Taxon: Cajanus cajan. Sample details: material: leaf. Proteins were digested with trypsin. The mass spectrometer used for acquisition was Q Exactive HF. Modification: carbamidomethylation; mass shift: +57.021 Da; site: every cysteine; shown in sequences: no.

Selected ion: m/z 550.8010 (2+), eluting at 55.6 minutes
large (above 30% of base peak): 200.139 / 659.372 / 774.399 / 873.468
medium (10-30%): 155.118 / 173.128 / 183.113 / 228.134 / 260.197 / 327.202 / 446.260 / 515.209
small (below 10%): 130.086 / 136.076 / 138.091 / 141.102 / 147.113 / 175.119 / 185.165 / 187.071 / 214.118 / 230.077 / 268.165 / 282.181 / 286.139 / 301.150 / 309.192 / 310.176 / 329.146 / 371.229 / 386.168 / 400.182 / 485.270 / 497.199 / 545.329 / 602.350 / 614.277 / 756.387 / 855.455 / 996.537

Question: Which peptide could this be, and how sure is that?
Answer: NLVDGGVGEIK
Conf.: very strong

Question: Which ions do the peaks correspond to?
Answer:
ion	m/z
y1 +K	147.113
y2 +I	260.197
y4 +GE	446.260
y5 +V	545.329
y6 +G	602.350
y7 +G	659.372
y8 +D	774.399
y9 +V	873.468
b2 +NL	228.134
b3 +V	327.202
y1-NH3	130.086
y3-H2O	371.229
y8-H2O	756.387
y9-H2O	855.455
y10-NH3++	485.270
b3-H2O	309.192
b3-NH3	310.176
a2	200.139
GE internal	187.071
GGV internal	214.118
DGG internal	230.077
VGE internal	286.139
VDGG internal	329.146

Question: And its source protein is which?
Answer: Lipoxygenase (KK1_043046, A0A151R074), residues 93 to 103.

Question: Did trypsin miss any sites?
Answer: No, none.

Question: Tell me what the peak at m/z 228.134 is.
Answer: m/z 228.134 represents b2, namely the first 2 residues (NL), charge 1+.

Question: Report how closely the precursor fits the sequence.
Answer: The mass error is +0.1 ppm, as the calculated m/z is 550.8009.